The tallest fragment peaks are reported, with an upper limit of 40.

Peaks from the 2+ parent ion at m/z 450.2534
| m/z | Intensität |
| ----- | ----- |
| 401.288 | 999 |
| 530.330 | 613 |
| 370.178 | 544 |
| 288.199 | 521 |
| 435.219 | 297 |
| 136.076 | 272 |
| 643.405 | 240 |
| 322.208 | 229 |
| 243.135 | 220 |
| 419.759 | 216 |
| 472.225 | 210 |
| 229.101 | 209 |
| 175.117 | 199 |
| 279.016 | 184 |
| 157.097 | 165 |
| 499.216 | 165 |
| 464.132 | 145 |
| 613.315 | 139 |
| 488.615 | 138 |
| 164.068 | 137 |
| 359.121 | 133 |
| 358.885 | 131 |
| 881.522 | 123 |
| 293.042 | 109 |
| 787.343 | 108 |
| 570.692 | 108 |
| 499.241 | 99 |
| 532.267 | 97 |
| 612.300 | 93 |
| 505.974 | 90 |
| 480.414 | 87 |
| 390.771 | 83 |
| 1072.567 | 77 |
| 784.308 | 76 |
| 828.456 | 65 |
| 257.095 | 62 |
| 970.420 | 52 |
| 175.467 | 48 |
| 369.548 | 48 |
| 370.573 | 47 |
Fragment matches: y1 (175.117); y2 (288.199); y3 (401.288); y4 (530.330); y5 (643.405); y5^2+ (322.208); b2 (257.095); b3 (370.178); b4 (499.216); b5 (612.300); a2 (229.101)
Top hit: C[Pyro-carbamidomethyl]LLEILR (prob. 70%)

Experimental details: The sample comes from Homo sapiens. The sample: strain: HepaRG; material: differentiated HepaRG cells. For digestion, trypsin was used. Recorded on 6550 iFunnel Q-TOF LC/MS.